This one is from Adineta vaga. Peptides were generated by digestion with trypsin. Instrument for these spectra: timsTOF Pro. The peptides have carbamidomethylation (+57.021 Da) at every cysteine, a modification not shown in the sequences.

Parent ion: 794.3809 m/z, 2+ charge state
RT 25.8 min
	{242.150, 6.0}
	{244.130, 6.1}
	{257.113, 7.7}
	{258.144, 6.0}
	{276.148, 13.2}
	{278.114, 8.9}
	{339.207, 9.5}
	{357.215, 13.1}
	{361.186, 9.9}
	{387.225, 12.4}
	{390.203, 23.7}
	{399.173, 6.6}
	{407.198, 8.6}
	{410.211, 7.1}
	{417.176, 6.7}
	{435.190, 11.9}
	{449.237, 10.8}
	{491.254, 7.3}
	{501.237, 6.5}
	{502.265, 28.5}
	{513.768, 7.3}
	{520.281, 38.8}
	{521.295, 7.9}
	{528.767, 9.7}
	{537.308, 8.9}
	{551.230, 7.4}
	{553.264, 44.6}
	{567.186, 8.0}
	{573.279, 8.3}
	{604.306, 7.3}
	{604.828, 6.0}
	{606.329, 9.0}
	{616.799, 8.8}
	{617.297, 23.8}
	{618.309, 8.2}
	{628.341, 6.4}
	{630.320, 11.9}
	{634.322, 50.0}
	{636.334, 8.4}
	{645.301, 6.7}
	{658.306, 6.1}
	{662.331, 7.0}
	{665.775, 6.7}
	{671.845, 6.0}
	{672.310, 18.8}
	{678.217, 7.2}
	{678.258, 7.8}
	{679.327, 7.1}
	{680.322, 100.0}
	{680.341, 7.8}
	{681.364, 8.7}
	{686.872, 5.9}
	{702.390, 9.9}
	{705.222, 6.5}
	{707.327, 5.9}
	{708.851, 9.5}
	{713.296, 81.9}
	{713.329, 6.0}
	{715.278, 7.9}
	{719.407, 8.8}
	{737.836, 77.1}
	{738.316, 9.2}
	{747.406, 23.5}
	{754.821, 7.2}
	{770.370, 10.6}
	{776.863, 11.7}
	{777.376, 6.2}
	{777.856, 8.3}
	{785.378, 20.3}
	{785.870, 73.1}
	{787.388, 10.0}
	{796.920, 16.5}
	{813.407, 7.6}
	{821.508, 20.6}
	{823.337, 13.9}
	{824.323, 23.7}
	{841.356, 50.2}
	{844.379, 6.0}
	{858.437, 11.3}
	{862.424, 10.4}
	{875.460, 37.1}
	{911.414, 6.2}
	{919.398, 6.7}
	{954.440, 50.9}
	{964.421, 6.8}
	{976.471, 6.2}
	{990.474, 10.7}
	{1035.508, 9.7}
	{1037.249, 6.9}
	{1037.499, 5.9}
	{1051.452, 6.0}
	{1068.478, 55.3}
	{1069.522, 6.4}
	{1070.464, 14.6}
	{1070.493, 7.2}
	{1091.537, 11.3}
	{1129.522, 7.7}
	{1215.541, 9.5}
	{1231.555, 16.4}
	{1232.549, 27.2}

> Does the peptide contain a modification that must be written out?
Negative.

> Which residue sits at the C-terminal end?
K, that is, lysine.

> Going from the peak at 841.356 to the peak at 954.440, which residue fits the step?
The spacing comes out at 113.084. That corresponds to leucine or isoleucine (L/I), residue mass 113.084.

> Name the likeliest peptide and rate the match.
IDKYNLQCYNEK
Posterior probability: 0.99

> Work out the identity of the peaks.
LQ internal at 242.150; DK internal at 244.130; y2-H2O at 258.144; YN internal at 278.114; b3-H2O at 339.207; b3 at 357.215; y3 at 390.203; DKY internal at 407.198; b4-H2O at 502.265; b4 at 520.281; y4 at 553.264; CYNE internal at 567.186; a5 at 606.329; b5-NH3 at 617.297; b5 at 634.322; y10^2 at 680.322; y5 at 713.296; a6 at 719.407; y11^2 at 737.836; b6 at 747.406; parent-H2O^2 at 785.378; parent-NH3^2 at 785.870; y6-H2O at 823.337; y6-NH3 at 824.323; y6 at 841.356; b7-NH3 at 858.437; b7 at 875.460; y7 at 954.440; b8 at 1035.508; y8-NH3 at 1051.452; y8 at 1068.478; y9 at 1231.555

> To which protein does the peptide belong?
PITH domain-containing protein (EDS130_LOCUS22257, A0A814SFF1, Adineta ricciae), residues 26 to 37; it is shared, with other genes numbering 3.

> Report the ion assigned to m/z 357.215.
m/z 357.215 is identified as b3, representing the first 3 residues (IDK), charge 1+.

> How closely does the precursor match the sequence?
Compared with the calculated m/z (794.3772), the error amounts to +4.6 ppm.

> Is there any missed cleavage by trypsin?
Cleavage was missed after K3, for a total of 1.